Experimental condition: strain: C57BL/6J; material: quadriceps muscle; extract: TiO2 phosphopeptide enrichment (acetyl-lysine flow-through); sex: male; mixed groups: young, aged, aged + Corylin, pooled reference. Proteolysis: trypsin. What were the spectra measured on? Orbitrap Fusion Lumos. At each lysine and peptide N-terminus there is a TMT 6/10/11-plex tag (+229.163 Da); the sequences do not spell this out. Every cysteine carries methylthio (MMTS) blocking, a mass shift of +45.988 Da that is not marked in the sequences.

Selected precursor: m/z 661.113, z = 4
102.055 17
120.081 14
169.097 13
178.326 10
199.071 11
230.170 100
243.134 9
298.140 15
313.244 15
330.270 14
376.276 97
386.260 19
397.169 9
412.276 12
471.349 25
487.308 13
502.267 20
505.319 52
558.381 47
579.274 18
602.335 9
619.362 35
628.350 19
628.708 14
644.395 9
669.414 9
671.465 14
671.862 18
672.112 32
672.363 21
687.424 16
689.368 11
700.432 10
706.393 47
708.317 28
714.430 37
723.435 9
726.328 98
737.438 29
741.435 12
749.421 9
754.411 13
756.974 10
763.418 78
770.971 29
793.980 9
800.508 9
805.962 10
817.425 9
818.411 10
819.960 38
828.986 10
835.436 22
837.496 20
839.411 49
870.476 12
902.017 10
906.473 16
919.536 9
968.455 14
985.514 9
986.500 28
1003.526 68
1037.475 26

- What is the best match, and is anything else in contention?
  S[+79.9663]LSELESLKLPAESNEK [very high]

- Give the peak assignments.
  102.055  E immonium
169.097  internal-PA
230.170  whole tag
243.134  internal-EL
298.140  internal-PAE
376.276  y1+
397.169  b1+
412.276  b2-H3PO4+
471.349  internal-LK
487.308  y2-H2O+
502.267  y7++
505.319  y2+
558.381  internal-SLK
579.274  b3-H2O+
602.335  y3-NH3+
619.362  y3+
628.350  b4-H3PO4+
671.465  internal-SLKL
687.424  internal-ESLK
689.368  y4-NH3+
706.393  y4+
708.317  b4-H2O+
714.430  b9-H3PO4++
726.328  b4+
737.438  y9++
741.435  b5-H3PO4+
754.411  b9-H2O++
763.418  b9++
770.971  b10-H3PO4++
793.980  y10++
817.425  y5-H2O+
818.411  y5-NH3+
819.960  b10++
828.986  y11-NH3++
835.436  y5+
837.496  y11++
839.411  b5+
870.476  b6-H3PO4+
902.017  y12++
906.473  y6+
919.536  b13-H3PO4++
968.455  b6+
985.514  y7-H2O+
986.500  y7-NH3+
1003.526  y7+
1037.475  b7-H2O+

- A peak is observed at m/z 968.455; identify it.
  At m/z 968.455: b6+, corresponding to the first 6 residues (SLSELE), charge 1+.

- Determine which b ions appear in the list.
  b1, b4, b5, b6, b9 and b10.

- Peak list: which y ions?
  y1, y2, y3, y4, y5, y6, y7, y9, y10, y11 and y12.

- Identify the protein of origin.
  Oxysterol-binding protein 1 (Osbp, Q3B7Z2), residues 236 to 252.